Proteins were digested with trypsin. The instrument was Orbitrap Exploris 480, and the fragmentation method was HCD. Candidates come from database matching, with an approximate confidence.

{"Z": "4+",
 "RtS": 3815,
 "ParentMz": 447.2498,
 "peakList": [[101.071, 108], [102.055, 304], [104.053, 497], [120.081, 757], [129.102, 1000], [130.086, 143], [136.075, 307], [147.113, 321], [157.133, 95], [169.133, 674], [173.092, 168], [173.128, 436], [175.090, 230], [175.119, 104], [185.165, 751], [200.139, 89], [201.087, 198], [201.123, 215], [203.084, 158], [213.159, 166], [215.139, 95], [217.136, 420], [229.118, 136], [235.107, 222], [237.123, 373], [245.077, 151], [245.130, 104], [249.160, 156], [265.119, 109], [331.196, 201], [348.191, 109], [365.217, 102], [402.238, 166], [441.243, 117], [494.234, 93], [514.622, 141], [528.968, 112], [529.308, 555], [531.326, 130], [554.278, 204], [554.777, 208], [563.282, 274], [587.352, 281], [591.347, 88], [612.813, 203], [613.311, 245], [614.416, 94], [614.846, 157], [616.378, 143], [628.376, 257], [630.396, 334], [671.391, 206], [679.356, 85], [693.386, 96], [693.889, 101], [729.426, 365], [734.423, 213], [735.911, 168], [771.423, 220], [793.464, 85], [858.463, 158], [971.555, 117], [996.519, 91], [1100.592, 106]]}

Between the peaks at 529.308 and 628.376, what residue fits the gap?
Difference 99.068, in line with valine (V) (residue mass 99.068).

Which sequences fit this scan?
LMAELKELETVERPK - very high, 99%

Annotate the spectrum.
y_1-H2O 129.102, y_4 529.308, imm M 104.053, a_2 217.136, y_6 729.426, y_1 147.113, imm E 102.055, y_5 628.376, y_13++ 771.423, y_11++ 671.391, y_12++ 735.911, y_7 858.463, y_10++ 614.846, y_1-NH3 130.086, y_13+++ 514.622, y_8 971.555, y_9 1100.592, b_2 245.130, y_6++ 365.217
Probable co-eluting peptide: LVEDFFGKAPSK, charge 3, m/z 446.57; its peaks: b_2 213.159, y_3 331.196, y_6 587.352, y_7 734.423, y_9 996.519